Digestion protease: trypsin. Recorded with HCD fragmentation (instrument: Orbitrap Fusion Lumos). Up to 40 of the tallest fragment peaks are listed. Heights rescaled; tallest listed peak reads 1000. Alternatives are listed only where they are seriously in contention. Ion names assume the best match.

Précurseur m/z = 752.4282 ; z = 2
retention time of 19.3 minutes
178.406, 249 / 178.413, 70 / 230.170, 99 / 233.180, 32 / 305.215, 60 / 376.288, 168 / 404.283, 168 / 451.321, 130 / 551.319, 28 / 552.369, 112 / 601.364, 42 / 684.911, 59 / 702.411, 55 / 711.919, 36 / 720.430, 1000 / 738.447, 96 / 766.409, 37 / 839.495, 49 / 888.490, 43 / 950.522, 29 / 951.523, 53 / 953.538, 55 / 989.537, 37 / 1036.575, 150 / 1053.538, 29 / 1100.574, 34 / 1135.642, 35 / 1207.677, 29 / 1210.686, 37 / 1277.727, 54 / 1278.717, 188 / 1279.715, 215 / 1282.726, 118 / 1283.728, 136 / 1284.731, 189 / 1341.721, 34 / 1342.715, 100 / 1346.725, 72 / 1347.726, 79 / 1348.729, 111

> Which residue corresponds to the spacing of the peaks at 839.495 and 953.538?
The step is 114.043; asparagine (N) has residue mass 114.043 and matches it.

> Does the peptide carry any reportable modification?
Yes. Mods: a TMTpro tag on the N-terminus, oxidation on M2 and a TMTpro tag on K7.

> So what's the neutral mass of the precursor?
The neutral mass is 1502.842 Da, from (m/z − 1.00728) × 2.

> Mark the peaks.
- 305.215: whole tag
- 376.288: a1
- 404.283: b1
- 451.321: y1
- 551.319: b2
- 552.369: y2
- 601.364: b3-CH4SO
- 702.411: b4-CH4SO
- 720.430: precursor-CH4SO 2+
- 738.447: y3
- 766.409: b4
- 839.495: y4
- 888.490: b5-CH4SO
- 953.538: y5
- 989.537: b6-CH4SO
- 1036.575: y6-CH4SO
- 1053.538: b6
- 1100.574: y6

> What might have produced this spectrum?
{"[TMTpro]-VM[Oxidation]NTWTK[TMTpro]": "high"}